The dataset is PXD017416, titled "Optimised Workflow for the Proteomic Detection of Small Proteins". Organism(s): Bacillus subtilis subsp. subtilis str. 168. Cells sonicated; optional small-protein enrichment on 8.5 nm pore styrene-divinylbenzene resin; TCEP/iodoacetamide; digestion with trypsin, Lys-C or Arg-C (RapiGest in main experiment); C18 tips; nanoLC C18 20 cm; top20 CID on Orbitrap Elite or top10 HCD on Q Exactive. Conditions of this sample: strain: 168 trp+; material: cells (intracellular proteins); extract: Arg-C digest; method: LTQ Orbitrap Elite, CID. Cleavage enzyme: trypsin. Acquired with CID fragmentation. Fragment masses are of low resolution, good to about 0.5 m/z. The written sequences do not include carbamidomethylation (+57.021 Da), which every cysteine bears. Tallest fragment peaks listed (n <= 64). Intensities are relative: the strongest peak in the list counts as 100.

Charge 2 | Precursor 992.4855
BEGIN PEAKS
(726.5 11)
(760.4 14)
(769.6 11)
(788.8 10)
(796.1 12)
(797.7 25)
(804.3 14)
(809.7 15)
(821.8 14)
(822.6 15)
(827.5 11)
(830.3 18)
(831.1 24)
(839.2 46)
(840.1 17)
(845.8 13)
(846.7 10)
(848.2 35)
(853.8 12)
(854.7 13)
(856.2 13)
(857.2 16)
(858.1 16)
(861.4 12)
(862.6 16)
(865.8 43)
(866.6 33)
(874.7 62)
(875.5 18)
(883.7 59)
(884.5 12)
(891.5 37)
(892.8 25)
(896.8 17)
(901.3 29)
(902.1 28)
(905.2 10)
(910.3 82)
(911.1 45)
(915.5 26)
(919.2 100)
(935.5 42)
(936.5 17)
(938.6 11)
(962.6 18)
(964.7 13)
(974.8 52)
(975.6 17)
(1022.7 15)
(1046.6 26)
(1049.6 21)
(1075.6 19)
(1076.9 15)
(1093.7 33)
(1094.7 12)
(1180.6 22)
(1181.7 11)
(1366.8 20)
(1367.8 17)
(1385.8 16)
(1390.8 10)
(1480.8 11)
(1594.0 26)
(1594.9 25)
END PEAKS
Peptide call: LEHTINNLSASGENLTAAE (very strong)
Mods: none
Formula: C82H134N24O33
Calculated monoisotopic mass: 1982.9545 Da
Cleavages seen: 11 of 18
Protein match: Flagellin (hag, P02968)
Organism: Bacillus subtilis
Observed mass: 1982.956 Da
Order not fixed by the main ion series: L1-I5, S11-E13
Ion assignments: 891.5 [y9]; 962.6 [y10]; 1049.6 [y11]; 1390.8 [y14]; 822.6 [b7]; 935.5 [b8]; 1022.7 [b9]; 1093.7 [b10]; 1366.8 [b13]; 1480.8 [b14]; 1594.0 [b15]; 848.2 [b16(2+)]; 883.7 [b17(2+)]; 919.2 [b18(2+)]; 1075.6 [b10-H2O]; 936.5 [b8 M+1]; 1094.7 [b10 M+1]; 1367.8 [b13 M+1]; 1594.9 [b15 M+1]